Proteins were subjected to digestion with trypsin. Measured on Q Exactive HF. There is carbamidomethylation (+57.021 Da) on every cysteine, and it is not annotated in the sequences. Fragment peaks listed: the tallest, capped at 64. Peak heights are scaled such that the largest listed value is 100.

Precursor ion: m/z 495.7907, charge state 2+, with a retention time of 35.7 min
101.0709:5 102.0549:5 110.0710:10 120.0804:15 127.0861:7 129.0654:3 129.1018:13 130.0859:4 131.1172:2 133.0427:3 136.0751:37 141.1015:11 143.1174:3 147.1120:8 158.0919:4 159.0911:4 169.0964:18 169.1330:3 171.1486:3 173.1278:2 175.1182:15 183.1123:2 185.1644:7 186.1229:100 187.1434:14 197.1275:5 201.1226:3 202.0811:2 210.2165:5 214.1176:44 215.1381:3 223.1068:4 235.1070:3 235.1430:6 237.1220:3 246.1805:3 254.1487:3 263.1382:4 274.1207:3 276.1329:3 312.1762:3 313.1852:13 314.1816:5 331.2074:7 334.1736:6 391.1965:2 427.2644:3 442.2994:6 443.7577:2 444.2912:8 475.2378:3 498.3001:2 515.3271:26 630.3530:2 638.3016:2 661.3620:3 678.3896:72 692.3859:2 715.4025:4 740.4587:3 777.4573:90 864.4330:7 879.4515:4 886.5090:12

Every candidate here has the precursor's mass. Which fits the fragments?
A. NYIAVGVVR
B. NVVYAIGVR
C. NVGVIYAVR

Answer: B

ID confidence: near certain, 99%
Peak identities: a2 = 186.1229; y7 = 777.4573; y6 = 678.3896; b2 = 214.1176; imm(Y) = 136.0751; y5 = 515.3271; y1 = 175.1182; b3 = 313.1852; y4 = 444.2912; y3 = 331.2074; int VY-CO = 235.1430; int VYA = 334.1736; y3-NH3 = 314.1816; int VY = 263.1382; y1-NH3 = 158.0919; int YA = 235.1070; y4-NH3 = 427.2644; y6-NH3 = 661.3620; y5-NH3 = 498.3001